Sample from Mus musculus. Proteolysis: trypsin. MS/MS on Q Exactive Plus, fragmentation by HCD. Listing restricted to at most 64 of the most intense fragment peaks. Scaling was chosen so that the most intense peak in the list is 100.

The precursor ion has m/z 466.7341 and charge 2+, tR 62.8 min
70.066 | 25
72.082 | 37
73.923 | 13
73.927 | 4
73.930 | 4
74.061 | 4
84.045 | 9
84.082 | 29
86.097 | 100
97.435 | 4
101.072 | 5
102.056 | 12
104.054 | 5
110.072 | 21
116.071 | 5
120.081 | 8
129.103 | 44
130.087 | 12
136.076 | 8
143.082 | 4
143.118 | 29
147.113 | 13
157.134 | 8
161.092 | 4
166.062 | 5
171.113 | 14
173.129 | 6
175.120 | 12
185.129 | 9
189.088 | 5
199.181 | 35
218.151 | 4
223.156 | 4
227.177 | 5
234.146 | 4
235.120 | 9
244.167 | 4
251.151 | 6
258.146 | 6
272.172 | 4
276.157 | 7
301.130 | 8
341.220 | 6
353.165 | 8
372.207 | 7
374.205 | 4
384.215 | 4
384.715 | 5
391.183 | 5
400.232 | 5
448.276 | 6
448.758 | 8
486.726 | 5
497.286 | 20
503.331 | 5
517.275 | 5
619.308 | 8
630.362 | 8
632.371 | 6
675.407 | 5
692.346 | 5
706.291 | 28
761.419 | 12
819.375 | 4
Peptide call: LIDAEDEK
Probability correct: 0.98
Chemical formula: C39H65N9O17; Calculated monoisotopic mass: 931.4498 Da; Precursor mass error: +4.1 ppm; Bonds covered: 5 of 7; From protein: Rab GTPase-activating protein 1 (Rabgap1, A2AWA9); Stretches of unproven order: D3-E5
Assignments: imm. L/I (86.097), y1-H2O+ (129.103), a2+ (199.181), imm. K-NH3 (84.082), y6+ (706.291), y1+ (147.113), imm. E (102.056), y1-NH3+ (130.087), imm. E-H2O (84.045), y2+ (276.157), y2-H2O+ (258.146), b2+ (227.177), y3+ (391.183), y7+ (819.375)